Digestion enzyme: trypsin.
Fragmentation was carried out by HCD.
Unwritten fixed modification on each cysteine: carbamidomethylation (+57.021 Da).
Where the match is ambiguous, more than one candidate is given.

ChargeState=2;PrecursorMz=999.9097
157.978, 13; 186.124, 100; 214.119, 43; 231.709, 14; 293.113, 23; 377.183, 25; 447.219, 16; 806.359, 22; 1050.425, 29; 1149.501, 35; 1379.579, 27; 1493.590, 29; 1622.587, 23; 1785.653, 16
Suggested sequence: NVYENDDVEDTEEDANK, probability 90%
PTMs: none | Chemical formula: C80H119N21O39 | Theoretical neutral mass: 1997.7974 Da | Cleavages seen: 7 of 16 | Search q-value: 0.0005
Fragment annotation: 186.12 [a2], 214.12 [b2], 293.11 [int YE], 377.18 [b3], 447.22 [y4], 806.36 [y7], 1050.43 [y9], 1149.50 [y10], 1493.59 [y13]